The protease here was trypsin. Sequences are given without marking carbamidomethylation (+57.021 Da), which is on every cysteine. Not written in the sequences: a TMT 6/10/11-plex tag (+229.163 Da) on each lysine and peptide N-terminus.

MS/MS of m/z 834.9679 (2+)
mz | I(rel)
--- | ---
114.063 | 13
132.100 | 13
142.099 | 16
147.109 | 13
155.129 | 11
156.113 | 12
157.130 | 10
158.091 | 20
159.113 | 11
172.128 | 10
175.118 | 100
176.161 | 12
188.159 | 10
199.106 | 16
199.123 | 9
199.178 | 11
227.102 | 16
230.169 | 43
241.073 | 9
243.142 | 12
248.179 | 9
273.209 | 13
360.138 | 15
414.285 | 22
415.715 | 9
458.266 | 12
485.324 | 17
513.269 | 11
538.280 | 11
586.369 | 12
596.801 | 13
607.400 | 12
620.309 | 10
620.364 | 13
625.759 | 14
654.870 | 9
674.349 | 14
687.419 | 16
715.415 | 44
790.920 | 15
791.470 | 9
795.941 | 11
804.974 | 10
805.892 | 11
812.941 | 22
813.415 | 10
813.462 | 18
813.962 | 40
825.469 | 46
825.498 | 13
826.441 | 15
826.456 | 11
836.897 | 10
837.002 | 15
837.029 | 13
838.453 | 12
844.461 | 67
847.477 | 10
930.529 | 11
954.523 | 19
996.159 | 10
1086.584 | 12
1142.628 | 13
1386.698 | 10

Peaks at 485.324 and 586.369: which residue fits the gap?
The observed gap, 101.045, agrees with the residue mass of threonine (T), 101.048.

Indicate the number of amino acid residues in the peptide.
The peptide is 13 residues long.

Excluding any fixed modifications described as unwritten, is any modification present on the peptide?
No reportable modification.

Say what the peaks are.
y1 +R 175.118, y7 825.469, y8 +E 954.523, b2 +AL 414.285, b3 +A 485.324, b4 +T 586.369, b5 +E 715.415, b6 +E 844.461, y1-NH3 158.091, b6-H2O 826.441, a1 273.209, a5 687.419, precursor-NH3 2+ 826.456, int. TEE 360.138, int. PTPEL 538.280, whole tag 230.169

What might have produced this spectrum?
ALATEEPTPELLR
ID confidence: high

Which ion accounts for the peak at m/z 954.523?
At m/z 954.523: y8, corresponding to the last 8 residues (EPTPELLR), charge 1+.